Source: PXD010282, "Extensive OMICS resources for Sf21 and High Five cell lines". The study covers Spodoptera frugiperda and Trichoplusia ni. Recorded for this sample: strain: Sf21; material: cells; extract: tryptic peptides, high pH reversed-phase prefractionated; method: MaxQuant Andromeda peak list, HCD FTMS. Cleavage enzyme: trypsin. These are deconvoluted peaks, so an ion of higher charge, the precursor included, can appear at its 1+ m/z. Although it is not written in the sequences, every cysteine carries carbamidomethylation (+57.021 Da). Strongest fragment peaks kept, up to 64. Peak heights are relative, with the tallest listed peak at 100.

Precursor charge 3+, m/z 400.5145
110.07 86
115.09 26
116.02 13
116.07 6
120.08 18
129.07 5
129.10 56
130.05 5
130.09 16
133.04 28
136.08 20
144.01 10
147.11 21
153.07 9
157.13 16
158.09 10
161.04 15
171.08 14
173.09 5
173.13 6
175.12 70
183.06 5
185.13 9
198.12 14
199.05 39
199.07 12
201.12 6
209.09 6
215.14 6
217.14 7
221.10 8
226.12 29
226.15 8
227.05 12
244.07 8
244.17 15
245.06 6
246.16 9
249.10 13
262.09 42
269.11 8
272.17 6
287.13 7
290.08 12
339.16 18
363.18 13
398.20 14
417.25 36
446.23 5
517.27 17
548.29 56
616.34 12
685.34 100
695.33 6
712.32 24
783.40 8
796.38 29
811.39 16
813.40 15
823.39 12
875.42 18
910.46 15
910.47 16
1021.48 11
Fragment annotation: H immonium at 110.07; a1 at 133.04; y1-17 at 158.09; y1 at 175.12; int(PQ-28) at 198.12; int(PQ) at 226.12; a2 at 262.09; int(HM) at 269.11; y2-17 at 287.13; b2 at 290.08; int(PQH) at 363.18; y6-18^2 at 398.20; y3 at 417.25; y4 at 548.29; y5 at 685.34; y6-17 at 796.38; y6 at 813.40; y7 at 910.46; y8-18 at 1021.48
Best hit: CEPQHMLER
Estimated confidence: 99%
Not ruled out: none
Mods: only the fixed ones
Formula: C48H78N16O16S2
Error: -0.5 ppm
Matched intensity: 51%
Cleavages seen: 6 of 8
Order not shown by the fragments: C1-E2, L7-E8